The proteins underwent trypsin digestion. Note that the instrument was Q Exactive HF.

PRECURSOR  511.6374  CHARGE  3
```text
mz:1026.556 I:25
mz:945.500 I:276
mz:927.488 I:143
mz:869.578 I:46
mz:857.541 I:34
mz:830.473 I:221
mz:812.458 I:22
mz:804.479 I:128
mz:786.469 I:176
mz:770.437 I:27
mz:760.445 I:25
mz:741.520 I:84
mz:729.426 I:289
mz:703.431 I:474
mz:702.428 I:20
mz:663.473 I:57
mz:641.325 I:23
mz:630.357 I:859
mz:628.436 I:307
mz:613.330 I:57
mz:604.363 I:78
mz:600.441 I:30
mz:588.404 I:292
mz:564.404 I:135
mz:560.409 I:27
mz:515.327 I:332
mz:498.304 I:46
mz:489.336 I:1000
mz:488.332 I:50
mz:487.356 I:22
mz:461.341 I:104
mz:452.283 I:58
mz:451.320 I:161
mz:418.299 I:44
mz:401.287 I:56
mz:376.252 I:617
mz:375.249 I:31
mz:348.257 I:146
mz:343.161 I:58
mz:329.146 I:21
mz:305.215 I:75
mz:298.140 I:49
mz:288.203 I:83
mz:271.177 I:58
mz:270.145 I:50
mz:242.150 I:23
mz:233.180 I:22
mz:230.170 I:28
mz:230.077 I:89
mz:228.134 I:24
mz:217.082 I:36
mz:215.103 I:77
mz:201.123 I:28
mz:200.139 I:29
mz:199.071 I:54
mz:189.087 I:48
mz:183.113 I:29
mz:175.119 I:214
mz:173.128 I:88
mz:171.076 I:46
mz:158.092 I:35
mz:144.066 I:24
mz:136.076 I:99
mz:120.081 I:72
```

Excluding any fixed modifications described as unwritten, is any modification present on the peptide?
Yes, record a TMTpro tag on the N-terminus.

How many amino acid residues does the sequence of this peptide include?
11 residues long.

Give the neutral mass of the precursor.
1531.890 Da, obtained as 3 × (m/z − 1.00728).

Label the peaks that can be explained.
175.119 = y1 +R | 288.203 = y2 +L | 401.287 = y3 +L | 515.327 = y4 +N | 630.357 = y5 +D | 729.426 = y6 +V | 830.473 = y7 +T | 945.500 = y8 +D | 376.252 = b1 +(tmtpro)-A | 489.336 = b2 +I | 588.404 = b3 +V | 703.431 = b4 +D | 804.479 = b5 +T | 158.092 = y1-NH3 | 271.177 = y2-NH3 | 498.304 = y4-NH3 | 613.330 = y5-NH3 | 812.458 = y7-H2O | 927.488 = y8-H2O | 1026.556 = y9-H2O | 786.469 = b5-H2O | 348.257 = a1 | 461.341 = a2 | 560.409 = a3 | 173.128 = internal TV-CO | 183.113 = internal TV-H2O | 189.087 = internal DT-CO | 199.071 = internal DT-H2O | 200.139 = internal NL-CO | 201.123 = internal TV | 215.103 = internal VD | 217.082 = internal DT | 228.134 = internal NL | 230.077 = internal DN | 329.146 = internal VDN | 343.161 = internal DNL | 305.215 = intact tag

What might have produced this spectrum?
(tmtpro)-AIVDTVDNLLR
Match probability: 0.99
Other candidates: n/a

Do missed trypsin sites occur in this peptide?
There are none.